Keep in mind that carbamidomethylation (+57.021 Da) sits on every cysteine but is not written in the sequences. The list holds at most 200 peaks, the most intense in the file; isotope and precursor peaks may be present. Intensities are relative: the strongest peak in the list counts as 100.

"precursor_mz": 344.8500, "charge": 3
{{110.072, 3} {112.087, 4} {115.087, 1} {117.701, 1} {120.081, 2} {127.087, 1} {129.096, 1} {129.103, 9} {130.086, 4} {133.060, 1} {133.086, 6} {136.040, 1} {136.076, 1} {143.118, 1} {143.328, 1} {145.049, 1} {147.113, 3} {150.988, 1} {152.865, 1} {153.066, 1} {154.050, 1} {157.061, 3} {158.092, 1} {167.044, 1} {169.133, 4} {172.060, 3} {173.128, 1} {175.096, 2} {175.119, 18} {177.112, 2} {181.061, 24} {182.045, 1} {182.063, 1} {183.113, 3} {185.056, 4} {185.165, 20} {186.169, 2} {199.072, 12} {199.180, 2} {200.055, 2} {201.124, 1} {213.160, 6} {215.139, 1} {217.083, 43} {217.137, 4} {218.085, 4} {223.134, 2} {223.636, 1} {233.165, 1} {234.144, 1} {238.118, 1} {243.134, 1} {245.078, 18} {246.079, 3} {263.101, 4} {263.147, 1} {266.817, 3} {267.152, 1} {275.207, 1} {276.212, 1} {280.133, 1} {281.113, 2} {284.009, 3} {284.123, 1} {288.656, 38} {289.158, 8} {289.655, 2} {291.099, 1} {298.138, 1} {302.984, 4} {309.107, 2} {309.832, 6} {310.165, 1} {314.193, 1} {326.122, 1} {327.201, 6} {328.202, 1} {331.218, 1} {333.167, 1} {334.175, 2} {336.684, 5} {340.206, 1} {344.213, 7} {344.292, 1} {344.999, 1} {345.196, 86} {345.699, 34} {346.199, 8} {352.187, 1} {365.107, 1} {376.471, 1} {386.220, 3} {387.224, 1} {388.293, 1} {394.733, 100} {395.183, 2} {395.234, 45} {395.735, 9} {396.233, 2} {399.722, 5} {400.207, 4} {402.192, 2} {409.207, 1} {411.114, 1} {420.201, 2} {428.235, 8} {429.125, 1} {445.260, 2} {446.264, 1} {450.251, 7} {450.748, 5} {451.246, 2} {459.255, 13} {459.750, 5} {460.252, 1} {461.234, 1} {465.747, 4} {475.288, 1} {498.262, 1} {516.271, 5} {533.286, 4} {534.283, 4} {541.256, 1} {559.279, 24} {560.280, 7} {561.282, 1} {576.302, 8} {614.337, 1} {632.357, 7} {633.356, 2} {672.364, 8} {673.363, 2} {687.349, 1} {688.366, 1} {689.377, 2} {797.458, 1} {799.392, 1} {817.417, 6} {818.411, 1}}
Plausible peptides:
  DEVIMNRR: 90%
Error: +9.6 ppm | Cleavages seen: 7 of 7 | Taxon: Homo sapiens | Order not shown by the fragments: none
Assignments:
immonium R-17	112.087
y1-17	158.092
y1	175.119
int. VI-28	185.165
int. VI-28 13C	186.169
int. VI	213.160
a2	217.083
a2 13C	218.085
y3(2+)	223.134
y3(2+) 13C	223.636
b2	245.078
b2 13C	246.079
y4(2+)	288.656
y4(2+) 13C	289.158
y2-17	314.193
y2	331.218
y5-17(2+)	336.684
y6-17(2+)	386.220
y6(2+)	394.733
y6(2+) 13C	395.234
y6(2+) 13C2	395.735
y6(2+) 13C3	396.233
int. MNR	402.192
y3-17	428.235
y3	445.260
y7-18(2+)	450.251
y7(2+)	459.255
y4-17	559.279
y4-17 13C	560.280
y4-17 13C2	561.282
y4	576.302
y5-17	672.364
y5-17 13C	673.363
y5	689.377

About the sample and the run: The sample under study is from Homo sapiens. Dissociation method: HCD.